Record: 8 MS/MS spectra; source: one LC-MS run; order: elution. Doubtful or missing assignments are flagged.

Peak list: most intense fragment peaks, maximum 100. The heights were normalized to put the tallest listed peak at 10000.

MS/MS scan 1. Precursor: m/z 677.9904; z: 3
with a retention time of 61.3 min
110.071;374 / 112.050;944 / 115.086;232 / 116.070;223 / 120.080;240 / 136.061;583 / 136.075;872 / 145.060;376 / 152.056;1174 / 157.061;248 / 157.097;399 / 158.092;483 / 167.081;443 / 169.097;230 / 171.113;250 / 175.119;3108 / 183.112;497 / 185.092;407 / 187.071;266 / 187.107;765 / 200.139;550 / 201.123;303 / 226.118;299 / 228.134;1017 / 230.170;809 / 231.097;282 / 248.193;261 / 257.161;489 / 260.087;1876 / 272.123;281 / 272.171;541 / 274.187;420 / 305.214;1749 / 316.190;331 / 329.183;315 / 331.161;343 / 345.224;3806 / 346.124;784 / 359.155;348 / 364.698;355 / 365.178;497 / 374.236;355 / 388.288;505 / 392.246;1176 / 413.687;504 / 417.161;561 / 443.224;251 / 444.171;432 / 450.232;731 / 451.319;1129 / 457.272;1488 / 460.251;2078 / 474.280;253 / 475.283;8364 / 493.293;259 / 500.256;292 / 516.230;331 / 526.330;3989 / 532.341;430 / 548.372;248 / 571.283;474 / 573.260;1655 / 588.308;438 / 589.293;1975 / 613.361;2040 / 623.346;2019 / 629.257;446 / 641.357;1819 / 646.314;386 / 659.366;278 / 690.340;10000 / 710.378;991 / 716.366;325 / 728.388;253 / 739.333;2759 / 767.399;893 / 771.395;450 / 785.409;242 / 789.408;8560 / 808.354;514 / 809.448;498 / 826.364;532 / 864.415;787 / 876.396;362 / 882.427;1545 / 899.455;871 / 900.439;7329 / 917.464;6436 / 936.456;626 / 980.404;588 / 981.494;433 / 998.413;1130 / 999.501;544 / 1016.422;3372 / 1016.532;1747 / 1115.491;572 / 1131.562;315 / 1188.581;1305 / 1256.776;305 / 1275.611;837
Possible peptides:
1) (+304.21)-ST(+79.97)PSSGDVQVTEDAVR | 95%
Monoisotopic mass: 2030.9482 Da
Bonds covered: 14 of 15
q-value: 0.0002
Organism: Mus musculus
Marked peaks: {"y1": 175.119, "y2": 274.187, "y3": 345.224, "y4": 460.251, "y5": 589.293, "y6": 690.340, "y7": 789.408, "y8": 917.464, "y9": 1016.532, "y10": 1131.562, "y11": 1188.581, "y12": 1275.611, "b1": 392.246, "b2": 573.260, "b7": 1016.422, "b8": 1115.491, "y1-NH3": 158.092, "y2-NH3": 257.161, "y4-NH3": 443.224, "y5-H2O": 571.283, "y7-H2O": 771.395, "y8-H2O": 899.455, "y8-NH3": 900.439, "y8-H2O++": 450.232, "y9-NH3": 999.501, "y9-NH3++": 500.256, "b2-H3PO4": 475.283, "b4-H3PO4": 659.366, "b4-H2O": 739.333, "b5-H2O": 826.364, "b7-H2O": 998.413, "int. SG": 145.060, "int. PS-CO": 157.097, "int. PS-H2O": 167.081, "int. AV": 171.113, "int. VT-H2O": 183.112, "int. PS": 185.092, "int. DA": 187.071, "int. VQ-CO": 200.139, "int. VT": 201.123, "int. VQ": 228.134, "int. TE": 231.097, "int. SGD": 260.087, "int. PSS": 272.123, "int. QVT": 329.183, "int. TED": 346.124, "int. SGDV": 359.155, "int. TEDA": 417.161, "int. PSSGD": 444.171, "whole tag": 305.214}

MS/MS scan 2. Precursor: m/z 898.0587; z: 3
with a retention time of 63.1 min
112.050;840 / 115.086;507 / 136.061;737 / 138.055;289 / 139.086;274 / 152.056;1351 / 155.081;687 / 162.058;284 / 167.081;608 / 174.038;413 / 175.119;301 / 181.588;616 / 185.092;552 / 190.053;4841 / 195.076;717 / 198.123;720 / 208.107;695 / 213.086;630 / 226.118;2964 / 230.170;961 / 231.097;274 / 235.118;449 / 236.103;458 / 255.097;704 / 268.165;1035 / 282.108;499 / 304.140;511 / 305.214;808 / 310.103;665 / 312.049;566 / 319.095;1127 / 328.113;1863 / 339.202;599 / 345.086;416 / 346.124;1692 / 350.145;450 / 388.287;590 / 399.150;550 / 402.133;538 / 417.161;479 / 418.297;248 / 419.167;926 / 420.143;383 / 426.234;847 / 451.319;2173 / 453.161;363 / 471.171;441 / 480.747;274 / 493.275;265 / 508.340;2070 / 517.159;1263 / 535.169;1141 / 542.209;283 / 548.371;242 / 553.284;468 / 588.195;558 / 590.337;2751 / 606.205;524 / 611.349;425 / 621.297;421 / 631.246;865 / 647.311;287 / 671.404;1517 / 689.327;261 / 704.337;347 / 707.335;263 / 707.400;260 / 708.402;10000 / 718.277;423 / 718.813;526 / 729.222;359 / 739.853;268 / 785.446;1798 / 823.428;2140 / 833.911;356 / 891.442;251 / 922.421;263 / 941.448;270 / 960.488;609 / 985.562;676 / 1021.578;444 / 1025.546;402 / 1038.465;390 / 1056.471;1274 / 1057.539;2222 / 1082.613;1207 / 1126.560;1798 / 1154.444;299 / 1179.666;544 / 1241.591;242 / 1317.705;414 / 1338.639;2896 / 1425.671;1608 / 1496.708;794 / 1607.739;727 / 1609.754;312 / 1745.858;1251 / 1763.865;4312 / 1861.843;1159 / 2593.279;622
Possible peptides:
1) (+42.01)-M(+15.99)ETDAPQPGLASPDS(+79.97)PHDPC(+57.02)K(+304.21) | 99%
Monoisotopic mass: 2691.1518 Da
Bonds covered: 13 of 20
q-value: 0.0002
Organism: Mus musculus
Marked peaks: {"y1": 451.319, "y2": 611.349, "y3": 708.402, "y4": 823.428, "y5": 960.488, "y5++": 480.747, "y6": 1057.539, "y9++": 718.813, "y14": 1861.843, "b1": 190.053, "b2": 319.095, "b3": 420.143, "b4": 535.169, "b5": 606.205, "y7-H3PO4": 1126.560, "y8-H3PO4": 1241.591, "y8-H3PO4++": 621.297, "y9-H3PO4": 1338.639, "y10-H3PO4": 1425.671, "y11-H3PO4": 1496.708, "y13-H3PO4++": 833.911, "y14-H3PO4": 1763.865, "y14-H2O++": 922.421, "b2-CH4SO": 255.097, "b3-H2O": 402.133, "b4-CH4SO": 471.171, "b4-H2O": 517.159, "b5-CH4SO": 542.209, "b5-H2O": 588.195, "a1": 162.058, "int. PG": 155.081, "int. SP-H2O": 167.081, "int. SP": 185.092, "int. PQ-CO": 198.123, "int. PD": 213.086, "int. PQ": 226.118, "int. ET": 231.097, "int. PH": 235.118, "int. PGL": 268.165, "int. ETD-H2O": 328.113, "int. PGLA": 339.202, "int. ETD": 346.124, "int. PHD": 350.145, "int. ETDA": 417.161, "int. PGLAS": 426.234, "int. PQPGL": 493.275, "int. PDS(+79.97)PHD": 729.222, "whole tag": 305.214}

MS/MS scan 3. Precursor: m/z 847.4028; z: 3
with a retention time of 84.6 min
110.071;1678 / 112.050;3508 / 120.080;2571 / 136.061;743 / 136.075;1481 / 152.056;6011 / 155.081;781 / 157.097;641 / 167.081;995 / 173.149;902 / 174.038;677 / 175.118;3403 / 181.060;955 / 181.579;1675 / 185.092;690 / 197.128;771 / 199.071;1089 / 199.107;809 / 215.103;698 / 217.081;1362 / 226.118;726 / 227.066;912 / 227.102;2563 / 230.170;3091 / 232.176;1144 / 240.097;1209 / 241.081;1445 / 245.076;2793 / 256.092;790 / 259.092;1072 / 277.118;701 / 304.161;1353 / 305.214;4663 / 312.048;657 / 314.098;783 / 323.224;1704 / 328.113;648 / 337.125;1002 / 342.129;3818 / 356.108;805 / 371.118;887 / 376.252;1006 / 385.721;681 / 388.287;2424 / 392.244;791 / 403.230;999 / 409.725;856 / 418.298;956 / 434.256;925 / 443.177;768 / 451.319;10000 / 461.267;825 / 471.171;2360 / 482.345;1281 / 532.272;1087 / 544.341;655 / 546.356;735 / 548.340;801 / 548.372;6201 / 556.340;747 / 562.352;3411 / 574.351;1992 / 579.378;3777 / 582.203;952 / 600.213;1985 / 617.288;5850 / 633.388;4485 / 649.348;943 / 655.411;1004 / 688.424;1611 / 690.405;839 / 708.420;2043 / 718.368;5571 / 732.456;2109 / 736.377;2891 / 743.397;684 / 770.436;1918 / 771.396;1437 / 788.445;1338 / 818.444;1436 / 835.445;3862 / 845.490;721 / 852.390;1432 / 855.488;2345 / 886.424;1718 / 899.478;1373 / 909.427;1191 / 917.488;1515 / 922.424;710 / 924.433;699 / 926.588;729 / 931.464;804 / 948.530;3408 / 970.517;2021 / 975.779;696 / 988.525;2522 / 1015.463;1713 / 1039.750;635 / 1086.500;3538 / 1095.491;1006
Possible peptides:
1) (+304.21)-SS(+79.97)LVDEAPEDEEFEQK(+304.21) | 98%
Monoisotopic mass: 2539.1864 Da
Bonds covered: 9 of 15
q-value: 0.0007
Organism: Mus musculus
Marked peaks: {"y1": 451.319, "y2": 579.378, "y3": 708.420, "y4": 855.488, "b1": 392.244, "b4": 771.396, "b5": 886.424, "b6": 1015.463, "b7": 1086.500, "y2-NH3": 562.352, "y3-H2O": 690.405, "b2-H3PO4": 461.267, "b3-H3PO4": 574.351, "b5-H3PO4": 788.445, "b6-H3PO4": 917.488, "b7-H3PO4": 988.525, "a4": 743.397, "int. PED": 342.129, "int. PEDE": 471.171, "int. PEDEE": 600.213, "Imm-F": 120.080, "whole tag": 305.214}

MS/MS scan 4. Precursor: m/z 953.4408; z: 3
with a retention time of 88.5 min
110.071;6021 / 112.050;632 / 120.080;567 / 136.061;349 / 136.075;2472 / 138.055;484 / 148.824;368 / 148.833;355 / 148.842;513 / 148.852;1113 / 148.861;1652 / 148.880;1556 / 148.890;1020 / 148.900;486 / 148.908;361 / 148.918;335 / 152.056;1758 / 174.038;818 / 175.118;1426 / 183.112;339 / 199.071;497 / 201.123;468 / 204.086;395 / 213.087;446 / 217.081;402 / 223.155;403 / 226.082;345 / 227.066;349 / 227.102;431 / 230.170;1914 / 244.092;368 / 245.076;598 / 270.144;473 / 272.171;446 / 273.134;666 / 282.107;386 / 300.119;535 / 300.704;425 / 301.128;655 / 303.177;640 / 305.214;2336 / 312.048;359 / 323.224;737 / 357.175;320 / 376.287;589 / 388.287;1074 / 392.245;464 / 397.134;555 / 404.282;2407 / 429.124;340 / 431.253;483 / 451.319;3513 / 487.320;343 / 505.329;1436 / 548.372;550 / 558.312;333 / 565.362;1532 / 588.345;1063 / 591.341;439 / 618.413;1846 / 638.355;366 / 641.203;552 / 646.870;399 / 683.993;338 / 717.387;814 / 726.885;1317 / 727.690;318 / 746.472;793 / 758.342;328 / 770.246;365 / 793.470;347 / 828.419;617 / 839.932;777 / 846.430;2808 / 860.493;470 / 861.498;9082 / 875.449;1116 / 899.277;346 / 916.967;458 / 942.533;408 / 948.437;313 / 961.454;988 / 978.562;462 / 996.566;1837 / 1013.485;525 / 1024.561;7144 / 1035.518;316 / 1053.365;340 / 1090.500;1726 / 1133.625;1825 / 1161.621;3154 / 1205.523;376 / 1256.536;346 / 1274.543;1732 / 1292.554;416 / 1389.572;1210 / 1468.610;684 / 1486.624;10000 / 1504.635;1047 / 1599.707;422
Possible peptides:
1) (+304.21)-VTLQDYHLPDS(+79.97)DEDEETAIQR | 99%
Monoisotopic mass: 2857.2980 Da
Bonds covered: 15 of 20
Organism: Mus musculus
Marked peaks: {"y1": 175.118, "y2": 303.177, "y5": 588.345, "y6": 717.387, "y7": 846.430, "y8": 961.454, "y9": 1090.500, "y10": 1205.523, "b1": 404.282, "b2": 505.329, "b3": 618.413, "b4": 746.472, "b5": 861.498, "b6": 1024.561, "b7": 1161.621, "y7-H2O": 828.419, "y11-H3PO4": 1274.543, "y12-H3PO4": 1389.572, "y13-H3PO4": 1486.624, "y14-H3PO4": 1599.707, "b2-H2O": 487.320, "a1": 376.287, "a6": 996.566, "a7": 1133.625, "int. PD": 213.087, "int. DE-CO": 217.081, "int. DE-H2O": 227.066, "int. QD": 244.092, "int. DE": 245.076, "int. YH-CO": 273.134, "int. YH": 301.128, "int. LQD": 357.175, "Imm-H": 110.071, "Imm-Y": 136.075, "whole tag": 305.214}

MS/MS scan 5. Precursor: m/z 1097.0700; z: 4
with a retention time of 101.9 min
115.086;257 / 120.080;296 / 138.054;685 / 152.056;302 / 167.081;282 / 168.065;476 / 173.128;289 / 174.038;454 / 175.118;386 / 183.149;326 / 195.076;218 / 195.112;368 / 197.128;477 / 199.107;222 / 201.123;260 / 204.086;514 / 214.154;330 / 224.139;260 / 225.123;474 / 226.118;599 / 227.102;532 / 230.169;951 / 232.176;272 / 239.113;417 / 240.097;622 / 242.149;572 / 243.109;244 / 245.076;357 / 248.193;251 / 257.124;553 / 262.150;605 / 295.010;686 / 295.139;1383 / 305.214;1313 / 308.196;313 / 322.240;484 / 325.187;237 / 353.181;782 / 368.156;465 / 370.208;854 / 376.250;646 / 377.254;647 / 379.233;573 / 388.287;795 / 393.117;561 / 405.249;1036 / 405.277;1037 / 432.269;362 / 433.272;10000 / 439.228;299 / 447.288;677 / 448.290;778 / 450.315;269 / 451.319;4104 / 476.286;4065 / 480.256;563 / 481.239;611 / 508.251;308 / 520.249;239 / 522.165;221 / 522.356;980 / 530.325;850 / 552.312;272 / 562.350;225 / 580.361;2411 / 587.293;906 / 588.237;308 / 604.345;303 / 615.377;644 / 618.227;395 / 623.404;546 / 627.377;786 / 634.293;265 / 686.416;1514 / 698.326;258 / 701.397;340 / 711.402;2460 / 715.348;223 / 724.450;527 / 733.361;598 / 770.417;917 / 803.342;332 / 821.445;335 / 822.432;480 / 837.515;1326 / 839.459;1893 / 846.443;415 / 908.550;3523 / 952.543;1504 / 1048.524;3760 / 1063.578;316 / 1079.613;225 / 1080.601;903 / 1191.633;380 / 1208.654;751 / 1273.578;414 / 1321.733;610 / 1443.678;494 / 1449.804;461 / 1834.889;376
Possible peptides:
1) (+304.21)-QPPPLAPQS(+79.97)PQGGVLGGGSSNQQQQIQLQQLQMEK(+304.21) | 70%
2) (+304.21)-QPPPLAPQSPQGGVLGGGS(+79.97)SNQQQQIQLQQLQMEK(+304.21) | 10%
3) (+304.21)-QPPPLAPQSPQGGVLGGGSS(+79.97)NQQQQIQLQQLQMEK(+304.21) | 10%
Organism: Mus musculus
Marked peaks (best match): {"y1": 451.319, "y2": 580.361, "y3": 711.402, "y4": 839.459, "y5": 952.543, "y6": 1080.601, "y7": 1208.654, "y8": 1321.733, "y9": 1449.804, "b1": 433.272, "b2": 530.325, "b3": 627.377, "b5": 837.515, "b6": 908.550, "y2-H2O": 562.350, "y4-H2O": 821.445, "y4-NH3": 822.432, "y6-NH3": 1063.578, "y7-NH3": 1191.633, "a1": 405.277, "int. PP": 195.112, "int. QI-CO": 214.154, "int. PQ": 226.118, "int. QI": 242.149, "int. NQ": 243.109, "int. QQ": 257.124, "int. PPL": 308.196, "int. QQI": 370.208, "int. PPLA": 379.233, "int. PQS(+79.97)": 393.117, "int. PPPL": 405.249, "int. PQGGV": 439.228, "int. PPPLA": 476.286, "int. PQGGVL": 552.312, "int. PPLAPQ": 604.345, "int. PQS(+79.97)PQ": 618.227, "whole tag": 305.214}

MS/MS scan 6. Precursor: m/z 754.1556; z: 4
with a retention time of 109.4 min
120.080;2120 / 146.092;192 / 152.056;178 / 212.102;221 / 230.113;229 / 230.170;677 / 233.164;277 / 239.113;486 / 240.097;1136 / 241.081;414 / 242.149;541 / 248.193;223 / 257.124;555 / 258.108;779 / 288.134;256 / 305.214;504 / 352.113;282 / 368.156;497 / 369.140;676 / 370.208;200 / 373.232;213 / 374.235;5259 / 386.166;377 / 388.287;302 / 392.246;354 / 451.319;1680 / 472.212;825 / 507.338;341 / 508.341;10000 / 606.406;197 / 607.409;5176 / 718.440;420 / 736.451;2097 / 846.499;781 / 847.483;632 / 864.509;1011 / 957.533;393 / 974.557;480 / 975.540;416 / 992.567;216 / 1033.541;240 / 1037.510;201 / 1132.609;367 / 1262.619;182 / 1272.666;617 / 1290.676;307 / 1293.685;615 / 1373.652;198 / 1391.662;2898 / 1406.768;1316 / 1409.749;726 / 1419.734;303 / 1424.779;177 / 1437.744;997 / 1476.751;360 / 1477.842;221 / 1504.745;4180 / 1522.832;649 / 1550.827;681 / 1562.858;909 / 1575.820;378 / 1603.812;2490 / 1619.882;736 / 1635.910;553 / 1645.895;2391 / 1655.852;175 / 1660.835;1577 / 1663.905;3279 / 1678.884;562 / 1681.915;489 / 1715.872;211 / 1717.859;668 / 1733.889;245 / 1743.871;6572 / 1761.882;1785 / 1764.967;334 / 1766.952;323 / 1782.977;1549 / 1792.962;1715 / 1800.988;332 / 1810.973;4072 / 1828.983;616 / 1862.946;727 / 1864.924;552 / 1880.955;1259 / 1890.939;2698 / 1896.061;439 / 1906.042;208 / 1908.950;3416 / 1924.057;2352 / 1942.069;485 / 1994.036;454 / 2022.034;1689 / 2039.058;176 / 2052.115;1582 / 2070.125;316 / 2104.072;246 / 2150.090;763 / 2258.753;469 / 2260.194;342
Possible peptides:
1) (+304.21)-S(+79.97)PPGSARPQELVGTFIQQEVGK(+304.21) | 80%
2) (+304.21)-SPPGS(+79.97)ARPQELVGTFIQQEVGK(+304.21) | 20%
Organism: Mus musculus
Marked peaks (best match): {"y1": 451.319, "y2": 508.341, "y3": 607.409, "y4": 736.451, "y5": 864.509, "y6": 992.567, "b1": 472.212, "b7": 1037.510, "b9": 1262.619, "b10": 1391.662, "b11": 1504.745, "b12": 1603.812, "b13": 1660.835, "b14": 1761.882, "b15": 1908.950, "b16": 2022.034, "b17": 2150.090, "y4-H2O": 718.440, "y5-H2O": 846.499, "y5-NH3": 847.483, "y6-H2O": 974.557, "y6-NH3": 975.540, "b10-H3PO4": 1293.685, "b10-H2O": 1373.652, "b11-H3PO4": 1406.768, "b13-H3PO4": 1562.858, "b14-H3PO4": 1663.905, "b14-H2O": 1743.871, "b15-H3PO4": 1810.973, "b15-H2O": 1890.939, "b16-H3PO4": 1924.057, "b17-H3PO4": 2052.115, "a11": 1476.751, "a12": 1575.820, "a14": 1733.889, "a15": 1880.955, "a16": 1994.036, "int. QE-CO": 230.113, "int. QE-H2O": 240.097, "int. IQ": 242.149, "int. QQ": 257.124, "int. QE": 258.108, "int. QQE-H2O": 368.156, "int. IQQ": 370.208, "int. QQE": 386.166, "Imm-F": 120.080, "whole tag": 305.214}

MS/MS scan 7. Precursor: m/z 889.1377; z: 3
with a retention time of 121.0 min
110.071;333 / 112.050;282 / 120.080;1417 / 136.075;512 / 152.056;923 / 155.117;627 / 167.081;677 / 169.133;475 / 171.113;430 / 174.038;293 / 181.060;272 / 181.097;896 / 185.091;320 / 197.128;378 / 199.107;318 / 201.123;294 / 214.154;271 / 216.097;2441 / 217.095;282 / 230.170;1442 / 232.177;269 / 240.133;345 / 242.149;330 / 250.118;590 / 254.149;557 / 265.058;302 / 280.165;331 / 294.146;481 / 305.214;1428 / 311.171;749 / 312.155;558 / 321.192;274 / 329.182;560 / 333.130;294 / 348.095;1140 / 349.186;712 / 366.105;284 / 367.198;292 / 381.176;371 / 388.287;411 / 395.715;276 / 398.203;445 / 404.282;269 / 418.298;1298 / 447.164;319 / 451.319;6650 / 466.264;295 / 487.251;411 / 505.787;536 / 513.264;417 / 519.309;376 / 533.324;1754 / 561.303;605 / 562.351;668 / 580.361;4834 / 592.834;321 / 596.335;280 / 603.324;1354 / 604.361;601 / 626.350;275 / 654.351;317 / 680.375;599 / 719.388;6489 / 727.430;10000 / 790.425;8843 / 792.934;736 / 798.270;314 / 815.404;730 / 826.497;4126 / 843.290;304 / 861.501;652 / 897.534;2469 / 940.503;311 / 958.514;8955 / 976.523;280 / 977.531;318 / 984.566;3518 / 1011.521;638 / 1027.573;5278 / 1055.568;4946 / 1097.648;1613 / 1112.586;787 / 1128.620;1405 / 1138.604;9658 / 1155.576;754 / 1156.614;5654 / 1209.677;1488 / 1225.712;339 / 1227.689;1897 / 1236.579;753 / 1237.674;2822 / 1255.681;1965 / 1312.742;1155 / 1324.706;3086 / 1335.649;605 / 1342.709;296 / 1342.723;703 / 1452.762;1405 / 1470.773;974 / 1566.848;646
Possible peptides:
1) (+304.21)-LDADAVS(+79.97)PTVSQLSAVFEK(+304.21) | 98%
Monoisotopic mass: 2664.3909 Da
Bonds covered: 14 of 18
Organism: Mus musculus
Marked peaks: {"y1": 451.319, "y2": 580.361, "y3": 727.430, "y4": 826.497, "y5": 897.534, "y6": 984.566, "y7": 1097.648, "y8": 1225.712, "y9": 1312.742, "b1": 418.298, "b2": 533.324, "b3": 604.361, "b4": 719.388, "b5": 790.425, "y2-H2O": 562.351, "b7-H3PO4": 958.514, "b8-H3PO4": 1055.568, "b9-H3PO4": 1156.614, "b9-H2O": 1236.579, "b10-H3PO4": 1255.681, "b10-H2O": 1335.649, "b11-H3PO4": 1342.723, "b12-H3PO4": 1470.773, "int. AV": 171.113, "int. PT-H2O": 181.097, "int. PT": 199.107, "int. TV": 201.123, "int. QL-CO": 214.154, "int. SQ": 216.097, "int. QL": 242.149, "int. S(+79.97)P": 265.058, "int. SQL-H2O": 311.171, "int. SQL": 329.182, "int. S(+79.97)PT-H2O": 348.095, "int. S(+79.97)PT": 366.105, "int. PTVSQ": 513.264, "int. PTVSQL": 626.350, "Imm-F": 120.080, "whole tag": 305.214}

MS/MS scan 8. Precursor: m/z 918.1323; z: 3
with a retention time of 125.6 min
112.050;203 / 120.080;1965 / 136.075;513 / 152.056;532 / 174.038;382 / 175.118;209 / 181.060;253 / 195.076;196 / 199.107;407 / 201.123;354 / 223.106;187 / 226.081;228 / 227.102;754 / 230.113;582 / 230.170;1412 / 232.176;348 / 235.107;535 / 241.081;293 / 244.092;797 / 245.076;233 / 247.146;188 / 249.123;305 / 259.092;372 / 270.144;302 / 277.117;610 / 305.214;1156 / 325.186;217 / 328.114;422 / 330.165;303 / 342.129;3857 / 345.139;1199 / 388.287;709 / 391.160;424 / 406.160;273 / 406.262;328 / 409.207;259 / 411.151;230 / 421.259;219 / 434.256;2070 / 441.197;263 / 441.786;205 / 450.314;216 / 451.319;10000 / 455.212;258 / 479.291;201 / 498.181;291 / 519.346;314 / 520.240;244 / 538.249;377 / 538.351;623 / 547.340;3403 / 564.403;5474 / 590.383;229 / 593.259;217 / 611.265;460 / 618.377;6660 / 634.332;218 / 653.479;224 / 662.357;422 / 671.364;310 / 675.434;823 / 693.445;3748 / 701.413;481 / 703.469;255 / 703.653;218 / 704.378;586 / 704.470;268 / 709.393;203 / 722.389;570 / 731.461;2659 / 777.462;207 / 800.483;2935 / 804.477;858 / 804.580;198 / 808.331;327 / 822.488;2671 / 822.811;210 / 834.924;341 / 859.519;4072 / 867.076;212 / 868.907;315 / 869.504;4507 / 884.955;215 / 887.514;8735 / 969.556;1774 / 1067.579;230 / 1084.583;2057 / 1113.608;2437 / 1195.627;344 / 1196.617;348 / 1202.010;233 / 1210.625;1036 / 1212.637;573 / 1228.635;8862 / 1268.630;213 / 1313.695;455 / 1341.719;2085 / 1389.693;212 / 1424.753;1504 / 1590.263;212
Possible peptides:
1) (+304.21)-ELALSS(+79.97)PEDLTQDFEELK(+304.21) | 55%
2) (+304.21)-ELALS(+79.97)SPEDLTQDFEELK(+304.21) | 45%
Organism: Mus musculus
Marked peaks (best match): {"y1": 451.319, "y2": 564.403, "y3": 693.445, "y4": 822.488, "y5": 969.556, "y6": 1084.583, "y7": 1212.637, "y8": 1313.695, "b1": 434.256, "b2": 547.340, "b3": 618.377, "b4": 731.461, "y3-H2O": 675.434, "y4-H2O": 804.477, "b5-H2O": 800.483, "b6-H3PO4": 887.514, "b8-H3PO4": 1113.608, "b9-H3PO4": 1228.635, "b10-H3PO4": 1341.719, "a1": 406.262, "a2": 519.346, "a3": 590.383, "a4": 703.469, "int. PE-CO": 199.107, "int. LS": 201.123, "int. PE": 227.102, "int. TQ": 230.113, "int. EE-H2O": 241.081, "int. QD": 244.092, "int. ED": 245.076, "int. FE-CO": 249.123, "int. EE": 259.092, "int. FE": 277.117, "int. DLT": 330.165, "int. PED": 342.129, "int. TQD": 345.139, "int. QDF": 391.160, "int. FEE": 406.160, "int. PEDL": 455.212, "Imm-F": 120.080, "whole tag": 305.214}

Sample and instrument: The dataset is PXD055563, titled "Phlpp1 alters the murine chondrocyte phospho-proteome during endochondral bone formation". Source species: Mus musculus. Sample conditions: material: chondrocytes; extract: phosphopeptide enriched (Fe-NTA); fraction: 01. The peptides result from digestion with trypsin. Instrument of acquisition: Orbitrap Fusion Lumos.